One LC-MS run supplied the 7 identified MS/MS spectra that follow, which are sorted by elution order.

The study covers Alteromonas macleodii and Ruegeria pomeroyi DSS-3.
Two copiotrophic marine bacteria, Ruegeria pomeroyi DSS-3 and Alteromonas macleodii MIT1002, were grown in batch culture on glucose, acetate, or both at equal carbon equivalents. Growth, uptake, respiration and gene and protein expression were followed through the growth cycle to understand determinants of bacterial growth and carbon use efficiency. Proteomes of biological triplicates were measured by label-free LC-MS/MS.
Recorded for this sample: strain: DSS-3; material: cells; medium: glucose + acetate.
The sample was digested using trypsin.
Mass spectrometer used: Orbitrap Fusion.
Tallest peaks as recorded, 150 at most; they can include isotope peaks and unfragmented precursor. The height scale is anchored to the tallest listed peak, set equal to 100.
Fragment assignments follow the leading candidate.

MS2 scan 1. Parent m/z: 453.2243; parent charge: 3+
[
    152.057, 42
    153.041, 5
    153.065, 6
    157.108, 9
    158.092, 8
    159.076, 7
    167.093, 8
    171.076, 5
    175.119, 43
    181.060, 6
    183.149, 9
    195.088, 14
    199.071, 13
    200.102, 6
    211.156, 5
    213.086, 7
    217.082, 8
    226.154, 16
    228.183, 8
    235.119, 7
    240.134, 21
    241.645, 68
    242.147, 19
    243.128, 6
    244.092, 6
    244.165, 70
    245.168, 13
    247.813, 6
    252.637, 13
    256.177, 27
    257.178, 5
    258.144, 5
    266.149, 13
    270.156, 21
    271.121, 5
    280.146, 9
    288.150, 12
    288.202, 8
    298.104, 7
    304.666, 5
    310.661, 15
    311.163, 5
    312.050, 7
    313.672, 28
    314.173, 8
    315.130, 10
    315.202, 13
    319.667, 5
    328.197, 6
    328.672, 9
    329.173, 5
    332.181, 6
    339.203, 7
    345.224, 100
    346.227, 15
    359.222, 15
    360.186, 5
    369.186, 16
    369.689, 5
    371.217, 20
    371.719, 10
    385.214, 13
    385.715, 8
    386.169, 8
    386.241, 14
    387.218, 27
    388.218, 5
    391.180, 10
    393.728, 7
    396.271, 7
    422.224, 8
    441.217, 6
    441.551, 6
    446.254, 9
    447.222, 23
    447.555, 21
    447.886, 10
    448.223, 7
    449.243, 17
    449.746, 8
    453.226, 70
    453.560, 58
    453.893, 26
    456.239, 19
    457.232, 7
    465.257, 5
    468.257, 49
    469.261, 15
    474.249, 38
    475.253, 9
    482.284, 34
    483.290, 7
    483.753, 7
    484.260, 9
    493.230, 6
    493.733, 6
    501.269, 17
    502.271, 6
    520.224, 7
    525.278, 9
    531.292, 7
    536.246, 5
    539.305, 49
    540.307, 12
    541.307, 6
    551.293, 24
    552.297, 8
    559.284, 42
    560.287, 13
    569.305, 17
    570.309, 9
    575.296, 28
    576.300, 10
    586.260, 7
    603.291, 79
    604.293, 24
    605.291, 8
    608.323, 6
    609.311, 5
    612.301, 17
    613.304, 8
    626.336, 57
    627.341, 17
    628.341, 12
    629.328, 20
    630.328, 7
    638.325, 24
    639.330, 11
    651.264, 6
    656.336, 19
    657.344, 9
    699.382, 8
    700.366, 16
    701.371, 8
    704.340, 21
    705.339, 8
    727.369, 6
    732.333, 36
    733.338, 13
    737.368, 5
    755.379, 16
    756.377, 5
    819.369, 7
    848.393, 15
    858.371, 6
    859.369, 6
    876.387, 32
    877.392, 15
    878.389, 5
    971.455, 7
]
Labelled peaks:
175.119 y1
288.202 y2
345.224 y3
482.284 y4
241.645 y4²⁺
539.305 y5
270.156 y5²⁺
626.336 y6
313.672 y6²⁺
755.379 y7
971.455 y9
288.150 b2
387.218 b3
474.249 b4
603.291 b5
732.333 b6
819.369 b7
876.387 b8
157.108 y1-H2O
158.092 y1-NH3
328.197 y3-NH3
465.257 y4-NH3
608.323 y6-H2O
609.311 y6-NH3
304.666 y6-H2O²⁺
737.368 y7-H2O
369.186 y7-H2O²⁺
271.121 b2-NH3
456.239 b4-H2O
586.260 b5-NH3
858.371 b8-H2O
359.222 a3
446.254 a4
575.296 a5
704.340 a6
848.393 a8
447.222 precursor-H2O³⁺
453.226 precursor³⁺
167.093 GH-CO internal
195.088 GH internal
199.071 SE-H2O internal
217.082 SE internal
242.147 y4²⁺ M+1
314.173 y6²⁺ M+1
346.227 y3 M+1
369.689 y7-H2O²⁺ M+1
388.218 b3 M+1
447.555 precursor-H2O³⁺ M+1
447.886 precursor-H2O³⁺ M+2
448.223 precursor-H2O³⁺ M+3
453.560 precursor³⁺ M+1
453.893 precursor³⁺ M+2
475.253 b4 M+1
483.290 y4 M+1
540.307 y5 M+1
541.307 y5 M+2
576.300 a5 M+1
604.293 b5 M+1
605.291 b5 M+2
627.341 y6 M+1
628.341 y6 M+2
705.339 a6 M+1
733.338 b6 M+1
756.377 y7 M+1
859.369 b8-H2O M+1
877.392 b8 M+1
878.389 b8 M+2
Peptide: RMVSEESGHGLR (almost certain)
Chemical formula: C54H92N20O19S | Protein: Polyketide cyclase (SPO2652a, V5UZ30) | Location: 109-120 | Species: Ruegeria pomeroyi
Apparently also in the isolation window: RVPDTSAQDAAPK [z=3] - y2 244.165, b2 256.177, y3 315.202, y4 386.241, b4 468.257, y5 501.269, b5 569.305, y6 629.328, b6 656.336, y7 700.366, b7 727.369

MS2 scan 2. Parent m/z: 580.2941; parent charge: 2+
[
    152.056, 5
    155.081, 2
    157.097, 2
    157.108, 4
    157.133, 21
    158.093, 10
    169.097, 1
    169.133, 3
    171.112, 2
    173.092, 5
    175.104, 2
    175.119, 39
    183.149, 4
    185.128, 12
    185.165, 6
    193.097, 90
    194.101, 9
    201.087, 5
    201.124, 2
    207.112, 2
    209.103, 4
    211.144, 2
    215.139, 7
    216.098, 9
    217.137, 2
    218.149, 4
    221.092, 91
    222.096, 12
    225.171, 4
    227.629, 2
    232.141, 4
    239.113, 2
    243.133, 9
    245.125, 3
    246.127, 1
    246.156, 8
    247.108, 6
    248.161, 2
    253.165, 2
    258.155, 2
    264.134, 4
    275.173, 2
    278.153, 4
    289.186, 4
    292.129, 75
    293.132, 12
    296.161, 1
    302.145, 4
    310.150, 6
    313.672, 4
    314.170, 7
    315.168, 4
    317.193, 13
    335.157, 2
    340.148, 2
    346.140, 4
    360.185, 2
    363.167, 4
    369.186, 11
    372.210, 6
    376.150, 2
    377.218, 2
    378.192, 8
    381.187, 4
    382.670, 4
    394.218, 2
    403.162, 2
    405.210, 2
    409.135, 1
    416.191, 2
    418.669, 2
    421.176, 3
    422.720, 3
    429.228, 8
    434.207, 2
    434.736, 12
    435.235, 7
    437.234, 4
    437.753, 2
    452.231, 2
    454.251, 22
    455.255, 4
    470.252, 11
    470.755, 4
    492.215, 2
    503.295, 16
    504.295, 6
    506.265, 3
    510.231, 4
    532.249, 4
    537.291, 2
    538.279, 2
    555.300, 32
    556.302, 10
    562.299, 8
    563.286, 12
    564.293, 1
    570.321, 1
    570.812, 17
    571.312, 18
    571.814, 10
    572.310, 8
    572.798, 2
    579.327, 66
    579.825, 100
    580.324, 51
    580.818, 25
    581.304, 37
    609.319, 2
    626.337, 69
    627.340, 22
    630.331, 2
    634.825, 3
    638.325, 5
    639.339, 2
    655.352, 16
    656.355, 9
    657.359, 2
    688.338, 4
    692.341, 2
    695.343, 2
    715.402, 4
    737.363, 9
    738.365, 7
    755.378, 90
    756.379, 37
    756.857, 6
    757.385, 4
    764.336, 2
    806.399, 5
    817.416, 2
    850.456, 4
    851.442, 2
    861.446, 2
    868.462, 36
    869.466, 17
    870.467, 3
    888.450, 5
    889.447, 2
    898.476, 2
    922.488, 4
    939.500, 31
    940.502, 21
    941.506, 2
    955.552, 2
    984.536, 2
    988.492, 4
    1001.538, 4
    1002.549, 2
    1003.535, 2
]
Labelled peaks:
175.119 y1
246.156 y2
317.193 y3
454.251 y4
555.300 y5
278.153 y5²⁺
626.337 y6
313.672 y6²⁺
755.378 y7
378.192 y7²⁺
868.462 y8
434.736 y8²⁺
939.500 y9
470.252 y9²⁺
221.092 b2
292.129 b3
405.210 b4
157.108 y1-H2O
158.093 y1-NH3
537.291 y5-H2O
737.363 y7-H2O
369.186 y7-H2O²⁺
850.456 y8-H2O
851.442 y8-NH3
193.097 a2
264.134 a3
377.218 a4
155.081 AT-H2O internal
157.133 AL-CO internal
173.092 AT internal
185.128 AL internal
201.087 EA internal
209.103 HA internal
215.139 LE-CO internal
239.113 TH internal
243.133 LE internal
296.161 ALE-H2O internal
310.150 ATH internal
314.170 ALE internal
381.187 ATHA internal
194.101 a2 M+1
222.096 b2 M+1
293.132 b3 M+1
435.235 y8²⁺ M+1
455.255 y4 M+1
470.755 y9²⁺ M+1
556.302 y5 M+1
627.340 y6 M+1
738.365 y7-H2O M+1
756.379 y7 M+1
757.385 y7 M+2
869.466 y8 M+1
870.467 y8 M+2
940.502 y9 M+1
941.506 y9 M+2
Peptide: GYALEATHAAR (almost certain)
Chemical formula: C50H78N16O16 | Protein: N-acetyltransferase domain-containing protein (SPO3251, Q5LNF4) | Location: 105-115 | Species: Ruegeria pomeroyi

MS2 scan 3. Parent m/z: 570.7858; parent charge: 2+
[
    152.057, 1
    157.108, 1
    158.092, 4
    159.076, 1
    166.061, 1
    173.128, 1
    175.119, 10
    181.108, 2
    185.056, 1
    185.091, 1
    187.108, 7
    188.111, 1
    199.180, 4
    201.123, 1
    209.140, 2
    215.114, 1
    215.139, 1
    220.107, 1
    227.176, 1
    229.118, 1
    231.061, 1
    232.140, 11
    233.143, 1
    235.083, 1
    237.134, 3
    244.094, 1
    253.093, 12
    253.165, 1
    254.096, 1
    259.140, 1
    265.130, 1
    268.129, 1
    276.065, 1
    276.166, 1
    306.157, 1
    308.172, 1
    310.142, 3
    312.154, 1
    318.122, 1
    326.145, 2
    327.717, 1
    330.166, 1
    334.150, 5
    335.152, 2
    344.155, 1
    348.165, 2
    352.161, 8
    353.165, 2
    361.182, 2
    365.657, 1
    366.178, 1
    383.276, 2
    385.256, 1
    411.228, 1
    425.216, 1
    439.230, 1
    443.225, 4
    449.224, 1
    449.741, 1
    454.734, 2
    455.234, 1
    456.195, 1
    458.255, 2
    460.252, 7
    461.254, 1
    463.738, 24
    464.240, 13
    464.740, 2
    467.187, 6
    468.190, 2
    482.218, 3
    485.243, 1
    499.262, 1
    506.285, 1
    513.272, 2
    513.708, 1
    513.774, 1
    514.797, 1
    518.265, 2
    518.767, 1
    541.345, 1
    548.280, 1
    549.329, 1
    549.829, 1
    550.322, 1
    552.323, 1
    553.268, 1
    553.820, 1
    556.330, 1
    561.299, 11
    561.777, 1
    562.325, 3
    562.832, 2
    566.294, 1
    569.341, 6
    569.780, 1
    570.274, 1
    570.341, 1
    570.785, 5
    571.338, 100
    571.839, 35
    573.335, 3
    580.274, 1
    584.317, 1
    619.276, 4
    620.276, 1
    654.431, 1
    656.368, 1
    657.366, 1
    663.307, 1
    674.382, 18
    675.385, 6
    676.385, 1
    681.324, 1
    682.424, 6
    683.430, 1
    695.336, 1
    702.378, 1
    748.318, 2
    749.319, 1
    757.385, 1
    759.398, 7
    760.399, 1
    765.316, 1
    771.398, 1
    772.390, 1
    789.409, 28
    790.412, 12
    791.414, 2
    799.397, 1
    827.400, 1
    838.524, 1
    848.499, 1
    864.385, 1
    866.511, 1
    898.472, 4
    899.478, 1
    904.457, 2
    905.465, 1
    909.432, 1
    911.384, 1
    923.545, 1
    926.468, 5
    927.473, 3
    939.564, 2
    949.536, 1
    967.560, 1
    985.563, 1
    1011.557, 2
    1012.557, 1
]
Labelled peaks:
175.119 y1
232.140 y2
361.182 y3
460.252 y4
561.299 y5
674.382 y6
789.409 y7
926.468 y8
463.738 y8²⁺
513.272 y9²⁺
352.161 b3
467.187 b4
580.274 b5
681.324 b6
909.432 b8
157.108 y1-H2O
158.092 y1-NH3
215.114 y2-NH3
344.155 y3-NH3
443.225 y4-NH3
656.368 y6-H2O
771.398 y7-H2O
772.390 y7-NH3
454.734 y8-H2O²⁺
334.150 b3-H2O
663.307 b6-H2O
187.108 a2
561.777 precursor-H2O²⁺
570.785 precursor²⁺
173.128 TV-CO internal
201.123 TV internal
209.140 VH-CO internal
215.139 LT internal
229.118 DL internal
237.134 VH internal
253.093 HD internal
312.154 DLT-H2O internal
330.166 DLT internal
366.178 HDL internal
188.111 a2 M+1
233.143 y2 M+1
254.096 HD internal M+1
335.152 b3-H2O M+1
353.165 b3 M+1
455.234 y8-H2O²⁺ M+1
461.254 y4 M+1
464.240 y8²⁺ M+1
464.740 y8²⁺ M+2
468.190 b4 M+1
513.774 y9²⁺ M+1
657.366 y6-H2O M+1
675.385 y6 M+1
676.385 y6 M+2
790.412 y7 M+1
791.414 y7 M+2
927.473 y8 M+1
Peptide: DVHDLTVEGR (almost certain)
Chemical formula: C47H77N15O18 | Protein: Acetolactate synthase small subunit (ilvN, Q5LQB4) | Location: 99-108 | Species: Ruegeria pomeroyi
Apparently also in the isolation window: ILRGEIPSTR [z=2] - b2 227.176, y2 276.166, b3 383.276, b5 569.341, y5 573.335, b6 682.424, y6 702.378, y7 759.398, b8 866.511, b9 967.560

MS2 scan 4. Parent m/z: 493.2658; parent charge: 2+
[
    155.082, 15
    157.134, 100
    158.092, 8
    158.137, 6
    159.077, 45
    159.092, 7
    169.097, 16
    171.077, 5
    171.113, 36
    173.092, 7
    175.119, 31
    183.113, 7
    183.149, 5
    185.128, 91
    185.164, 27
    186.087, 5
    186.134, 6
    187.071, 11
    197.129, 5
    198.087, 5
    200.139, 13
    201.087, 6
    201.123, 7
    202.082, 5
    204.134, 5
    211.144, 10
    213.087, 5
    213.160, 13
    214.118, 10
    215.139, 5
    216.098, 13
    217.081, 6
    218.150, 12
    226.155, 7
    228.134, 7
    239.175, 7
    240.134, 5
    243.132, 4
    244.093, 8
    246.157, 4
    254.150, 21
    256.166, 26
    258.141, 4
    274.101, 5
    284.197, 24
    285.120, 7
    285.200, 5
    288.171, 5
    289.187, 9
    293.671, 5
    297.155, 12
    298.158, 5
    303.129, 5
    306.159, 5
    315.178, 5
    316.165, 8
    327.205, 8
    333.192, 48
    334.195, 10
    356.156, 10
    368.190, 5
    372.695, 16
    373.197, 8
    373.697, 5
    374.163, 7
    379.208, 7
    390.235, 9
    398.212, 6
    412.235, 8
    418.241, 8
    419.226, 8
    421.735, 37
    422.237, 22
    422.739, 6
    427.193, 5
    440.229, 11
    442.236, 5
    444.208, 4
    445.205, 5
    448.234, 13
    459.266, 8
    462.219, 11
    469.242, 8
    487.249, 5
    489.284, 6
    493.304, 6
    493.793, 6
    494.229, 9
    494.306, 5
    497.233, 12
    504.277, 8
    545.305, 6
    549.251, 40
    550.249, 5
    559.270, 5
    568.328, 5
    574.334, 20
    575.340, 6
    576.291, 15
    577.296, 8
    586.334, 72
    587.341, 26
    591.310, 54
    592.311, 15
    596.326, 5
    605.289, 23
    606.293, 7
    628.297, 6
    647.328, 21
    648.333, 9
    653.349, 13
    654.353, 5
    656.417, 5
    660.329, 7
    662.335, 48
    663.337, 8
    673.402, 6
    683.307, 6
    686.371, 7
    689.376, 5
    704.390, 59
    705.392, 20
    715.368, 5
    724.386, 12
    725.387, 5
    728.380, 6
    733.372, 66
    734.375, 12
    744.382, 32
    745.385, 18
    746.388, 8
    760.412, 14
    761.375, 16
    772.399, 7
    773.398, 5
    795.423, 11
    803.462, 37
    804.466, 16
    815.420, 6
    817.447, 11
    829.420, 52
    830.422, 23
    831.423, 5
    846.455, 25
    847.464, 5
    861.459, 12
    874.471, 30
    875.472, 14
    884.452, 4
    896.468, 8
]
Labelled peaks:
175.119 y1
306.159 y2
448.234 y4
576.291 y5
647.328 y6
744.382 y7
372.695 y7²⁺
815.420 y8
171.113 b2
158.092 y1-NH3
559.270 y5-NH3
373.197 y7²⁺ M+1
373.697 y7²⁺ M+2
577.296 y5 M+1
648.333 y6 M+1
745.385 y7 M+1
746.388 y7 M+2
Peptide: GLAPAQAAMR (highly likely)
Chemical formula: C41H72N14O12S | Protein: Lipid-A-disaccharide synthase (lpxB, Q5LSU1) | Location: 269-278 | Species: Ruegeria pomeroyi

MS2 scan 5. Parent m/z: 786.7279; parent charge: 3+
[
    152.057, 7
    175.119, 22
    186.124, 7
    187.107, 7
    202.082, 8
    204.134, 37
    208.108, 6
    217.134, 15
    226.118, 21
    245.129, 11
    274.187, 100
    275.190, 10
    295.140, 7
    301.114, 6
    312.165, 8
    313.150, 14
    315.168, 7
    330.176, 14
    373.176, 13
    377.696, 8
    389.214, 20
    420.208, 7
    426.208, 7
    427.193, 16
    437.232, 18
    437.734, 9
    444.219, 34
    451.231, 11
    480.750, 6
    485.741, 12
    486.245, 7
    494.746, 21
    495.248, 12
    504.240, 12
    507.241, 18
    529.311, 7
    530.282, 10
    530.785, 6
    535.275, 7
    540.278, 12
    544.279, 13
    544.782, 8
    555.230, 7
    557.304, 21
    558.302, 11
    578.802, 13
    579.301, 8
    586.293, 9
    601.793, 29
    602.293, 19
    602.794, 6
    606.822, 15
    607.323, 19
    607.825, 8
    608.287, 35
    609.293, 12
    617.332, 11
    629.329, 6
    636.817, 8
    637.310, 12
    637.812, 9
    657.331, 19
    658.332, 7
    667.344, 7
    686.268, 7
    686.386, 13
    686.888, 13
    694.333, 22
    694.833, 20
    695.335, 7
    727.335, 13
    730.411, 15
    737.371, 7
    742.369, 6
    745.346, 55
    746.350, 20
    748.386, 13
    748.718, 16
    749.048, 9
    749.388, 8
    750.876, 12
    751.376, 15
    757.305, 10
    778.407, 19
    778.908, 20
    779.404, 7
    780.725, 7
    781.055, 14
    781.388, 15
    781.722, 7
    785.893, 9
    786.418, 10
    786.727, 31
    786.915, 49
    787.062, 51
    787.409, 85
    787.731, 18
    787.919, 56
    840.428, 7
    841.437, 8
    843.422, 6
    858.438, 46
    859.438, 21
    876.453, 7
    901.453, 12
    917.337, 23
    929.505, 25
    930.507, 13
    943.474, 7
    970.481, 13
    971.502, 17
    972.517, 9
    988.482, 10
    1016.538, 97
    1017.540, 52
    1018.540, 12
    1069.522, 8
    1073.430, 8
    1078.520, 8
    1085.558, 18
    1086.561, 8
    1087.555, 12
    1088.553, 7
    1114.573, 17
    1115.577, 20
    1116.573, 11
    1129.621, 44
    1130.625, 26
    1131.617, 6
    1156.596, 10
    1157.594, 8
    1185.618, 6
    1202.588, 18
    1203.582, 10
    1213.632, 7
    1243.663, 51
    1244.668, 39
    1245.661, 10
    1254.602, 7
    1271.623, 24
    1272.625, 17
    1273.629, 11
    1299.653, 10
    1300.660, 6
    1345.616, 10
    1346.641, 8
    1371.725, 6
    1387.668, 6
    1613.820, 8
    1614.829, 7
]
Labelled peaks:
204.134 y2
420.208 y4
507.241 y5
608.287 y6
745.346 y7
373.176 y7²⁺
858.438 y8
1085.558 y10
1156.596 y11
578.802 y11²⁺
1271.623 y12
748.386 y21³⁺
586.293 b5
657.331 b6
377.696 b7²⁺
901.453 b8
451.231 b8²⁺
988.482 b9
494.746 b9²⁺
1087.555 b10
544.279 b10²⁺
1202.588 b11
601.793 b11²⁺
637.310 b12²⁺
1387.668 b13
694.333 b13²⁺
750.876 b14²⁺
1613.820 b15
186.124 y2-H2O
187.107 y2-NH3
315.168 y3-H2O
727.335 y7-H2O
840.428 y8-H2O
1254.602 y12-NH3
226.118 b2-H2O
970.481 b9-H2O
485.741 b9-H2O²⁺
535.275 b10-H2O²⁺
742.369 b14-NH3²⁺
558.302 a5
780.725 precursor-H2O³⁺
781.055 precursor-NH3³⁺
786.727 precursor³⁺
217.134 PF-CO internal
245.129 PF internal
301.114 DAN internal
486.245 b9-H2O²⁺ M+1
495.248 b9²⁺ M+1
544.782 b10²⁺ M+1
579.301 y11²⁺ M+1
602.293 b11²⁺ M+1
602.794 b11²⁺ M+2
609.293 y6 M+1
637.812 b12²⁺ M+1
658.332 b6 M+1
694.833 b13²⁺ M+1
695.335 b13²⁺ M+2
746.350 y7 M+1
748.718 y21³⁺ M+1
749.048 y21³⁺ M+2
749.388 y21³⁺ M+3
751.376 b14²⁺ M+1
781.388 precursor-NH3³⁺ M+1
781.722 precursor-NH3³⁺ M+2
787.062 precursor³⁺ M+1
859.438 y8 M+1
1086.561 y10 M+1
1088.553 b10 M+1
1157.594 y11 M+1
1203.582 b11 M+1
1272.625 y12 M+1
1273.629 y12 M+2
1614.829 b15 M+1
Peptide: DKRGEAPFSVDANLLHTSSEGK (almost certain)
Chemical formula: C100H160N30O36 | Protein: Argininosuccinate synthase (argG, Q5LWG3) | Location: 173-194 | Species: Ruegeria pomeroyi

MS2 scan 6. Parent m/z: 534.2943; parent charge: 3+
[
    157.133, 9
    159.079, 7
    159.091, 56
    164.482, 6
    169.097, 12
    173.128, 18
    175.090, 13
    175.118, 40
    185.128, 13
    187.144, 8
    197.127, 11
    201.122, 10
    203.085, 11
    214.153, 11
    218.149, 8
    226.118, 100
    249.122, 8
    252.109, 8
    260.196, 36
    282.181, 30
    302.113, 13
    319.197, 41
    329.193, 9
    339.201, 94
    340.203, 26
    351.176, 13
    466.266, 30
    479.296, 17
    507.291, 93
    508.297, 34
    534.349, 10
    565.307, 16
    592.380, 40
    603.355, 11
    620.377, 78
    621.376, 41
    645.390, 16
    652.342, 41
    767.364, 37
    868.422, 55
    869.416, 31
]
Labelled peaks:
218.149 y2
319.197 y3
466.266 y4
652.342 y5
767.364 y6
868.422 y7
226.118 b2
339.201 b3
507.291 b5
620.377 b6
201.122 y2-NH3
603.355 b6-NH3
479.296 a5
592.380 a6
157.133 AL-CO internal
169.097 PA internal
185.128 AL internal
249.122 FT internal
282.181 LPA internal
302.113 DW internal
159.091 Imm-W
340.203 b3 M+1
508.297 b5 M+1
621.376 b6 M+1
Peptide: PQLPALLTDWFTAK (almost certain)
Chemical formula: C77H117N17O20 | Protein: ATP-dependent helicase, DEAD/DEAH box family (SPO3098, Q5LNV5) | Location: 2-15 | Species: Ruegeria pomeroyi

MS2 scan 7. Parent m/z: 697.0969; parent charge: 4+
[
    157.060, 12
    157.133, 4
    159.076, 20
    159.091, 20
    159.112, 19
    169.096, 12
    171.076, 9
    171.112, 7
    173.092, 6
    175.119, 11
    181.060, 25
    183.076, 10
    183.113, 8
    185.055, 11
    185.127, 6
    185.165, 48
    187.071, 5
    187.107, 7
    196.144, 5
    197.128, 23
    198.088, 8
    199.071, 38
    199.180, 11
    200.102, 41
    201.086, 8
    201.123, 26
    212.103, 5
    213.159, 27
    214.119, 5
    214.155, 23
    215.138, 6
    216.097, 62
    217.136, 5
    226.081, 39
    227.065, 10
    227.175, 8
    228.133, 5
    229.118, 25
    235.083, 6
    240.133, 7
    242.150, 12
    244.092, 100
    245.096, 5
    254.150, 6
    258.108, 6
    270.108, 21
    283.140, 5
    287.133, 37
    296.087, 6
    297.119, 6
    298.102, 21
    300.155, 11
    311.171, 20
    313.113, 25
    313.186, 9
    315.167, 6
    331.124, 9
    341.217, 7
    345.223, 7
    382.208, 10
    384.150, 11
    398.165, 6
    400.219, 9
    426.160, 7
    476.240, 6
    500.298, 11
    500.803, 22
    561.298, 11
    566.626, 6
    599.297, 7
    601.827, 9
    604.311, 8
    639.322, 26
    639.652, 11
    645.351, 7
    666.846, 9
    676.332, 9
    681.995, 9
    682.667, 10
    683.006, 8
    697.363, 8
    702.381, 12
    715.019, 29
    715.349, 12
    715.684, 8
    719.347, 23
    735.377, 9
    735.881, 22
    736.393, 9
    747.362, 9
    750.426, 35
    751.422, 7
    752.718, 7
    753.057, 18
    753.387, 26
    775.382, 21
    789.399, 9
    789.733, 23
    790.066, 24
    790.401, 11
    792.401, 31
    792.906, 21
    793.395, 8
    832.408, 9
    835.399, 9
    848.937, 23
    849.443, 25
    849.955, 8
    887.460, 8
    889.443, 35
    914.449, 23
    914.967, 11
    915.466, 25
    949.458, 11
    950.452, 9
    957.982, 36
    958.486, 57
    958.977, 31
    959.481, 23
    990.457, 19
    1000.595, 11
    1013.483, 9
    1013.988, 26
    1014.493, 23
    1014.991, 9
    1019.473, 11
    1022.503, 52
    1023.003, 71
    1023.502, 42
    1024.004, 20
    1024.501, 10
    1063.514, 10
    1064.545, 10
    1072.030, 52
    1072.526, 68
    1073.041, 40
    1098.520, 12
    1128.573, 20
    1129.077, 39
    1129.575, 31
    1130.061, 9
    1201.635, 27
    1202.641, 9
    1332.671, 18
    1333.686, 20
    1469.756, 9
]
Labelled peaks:
500.298 y9²⁺
1201.635 y11
1332.671 y12
666.846 y12²⁺
1469.756 y13
735.377 y13²⁺
792.401 y14²⁺
848.937 y15²⁺
914.449 y16²⁺
957.982 y17²⁺
1022.503 y18²⁺
681.995 y18³⁺
1072.030 y19²⁺
715.019 y19³⁺
1128.573 y20²⁺
752.718 y20³⁺
244.092 b2
331.124 b3
949.458 y17-NH3²⁺
1013.483 y18-H2O²⁺
1013.988 y18-NH3²⁺
1063.514 y19-NH3²⁺
226.081 b2-H2O
227.065 b2-NH3
313.113 b3-H2O
384.150 b4-H2O
216.097 a2
287.133 SAQ internal
300.155 DAL internal
313.186 AQL internal
341.217 QLV internal
400.219 SAQL internal
245.096 b2 M+1
715.349 y19³⁺ M+1
715.684 y19³⁺ M+2
753.057 y20³⁺ M+1
753.387 y20³⁺ M+2
792.906 y14²⁺ M+1
849.443 y15²⁺ M+1
958.486 y17²⁺ M+1
1014.493 y18-NH3²⁺ M+1
1014.991 y18-NH3²⁺ M+2
1023.003 y18²⁺ M+1
1023.502 y18²⁺ M+2
1024.004 y18²⁺ M+3
1072.526 y19²⁺ M+1
1129.077 y20²⁺ M+1
1129.575 y20²⁺ M+2
1202.641 y11 M+1
Peptide: NESAQLVESMLNHMSDALVRGEQVK (almost certain)
Chemical formula: C115H193N35O41S2 | Protein: Integration host factor subunit alpha (ihfA, Q5LQJ4) | Location: 24-48 | Species: Ruegeria pomeroyi